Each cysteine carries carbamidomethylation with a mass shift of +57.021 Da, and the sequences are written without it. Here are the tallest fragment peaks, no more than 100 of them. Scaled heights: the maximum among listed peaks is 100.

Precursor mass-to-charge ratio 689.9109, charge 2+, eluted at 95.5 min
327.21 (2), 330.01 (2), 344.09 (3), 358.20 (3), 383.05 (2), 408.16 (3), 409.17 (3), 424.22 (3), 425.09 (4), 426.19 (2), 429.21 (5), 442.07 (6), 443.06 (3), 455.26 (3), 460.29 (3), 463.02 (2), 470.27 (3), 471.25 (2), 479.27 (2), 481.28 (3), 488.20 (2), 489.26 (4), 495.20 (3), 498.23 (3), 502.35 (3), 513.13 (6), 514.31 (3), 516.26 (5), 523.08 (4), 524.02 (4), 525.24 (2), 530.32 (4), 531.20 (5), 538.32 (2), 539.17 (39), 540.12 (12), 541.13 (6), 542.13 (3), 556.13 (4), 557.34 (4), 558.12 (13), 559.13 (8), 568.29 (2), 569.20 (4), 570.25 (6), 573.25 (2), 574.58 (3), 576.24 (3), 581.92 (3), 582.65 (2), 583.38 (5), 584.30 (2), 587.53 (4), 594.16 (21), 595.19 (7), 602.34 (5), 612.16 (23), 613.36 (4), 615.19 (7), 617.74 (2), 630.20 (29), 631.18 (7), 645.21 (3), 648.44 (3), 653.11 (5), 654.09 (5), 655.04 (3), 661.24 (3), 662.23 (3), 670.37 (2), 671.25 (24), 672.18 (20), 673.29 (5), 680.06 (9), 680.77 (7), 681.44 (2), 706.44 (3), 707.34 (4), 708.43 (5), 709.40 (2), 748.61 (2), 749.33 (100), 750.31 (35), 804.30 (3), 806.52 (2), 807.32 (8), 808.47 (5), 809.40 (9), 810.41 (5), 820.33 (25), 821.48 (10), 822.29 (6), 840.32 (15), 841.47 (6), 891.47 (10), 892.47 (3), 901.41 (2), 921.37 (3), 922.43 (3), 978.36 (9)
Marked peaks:
442.07	y4
539.17	y5
749.33	y7
820.33	y8
891.47	y9
978.36	y10
488.20	b5
559.13	b6
630.20	b7
840.32	b9
425.09	y4-NH3
383.05	b4-H2O
612.16	b7-H2O
531.20	a6
540.12	y5 iso1
613.36	b7-H2O iso1
631.18	b7 iso1
750.31	y7 iso1
821.48	y8 iso1
841.47	b9 iso1
892.47	y9 iso1
Best candidate: VSTLSAAPLPPGLR (90%)
Monoisotopic mass: 1377.7980 Da; Share of listed intensity explained: 50%; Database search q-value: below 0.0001; Protein: 4'-phosphopantetheinyl transferase AcpT (acpT, Q8X5U4); Position in protein: 9-22; Measured neutral mass: 1377.807 Da

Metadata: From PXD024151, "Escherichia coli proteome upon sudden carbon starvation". Taxonomy: Escherichia coli. The study compares the proteome of Escherichia coli in exponential growth in LB with cells that were suddenly shifted to carbon-free M9 salts for 4 hours. Each condition has two biological replicates, analysed label-free. The sample: material: cells. Cleaved with trypsin. MS/MS on LTQ Orbitrap Elite, fragmentation by CID. Fragment m/z values are accurate only to about 0.5.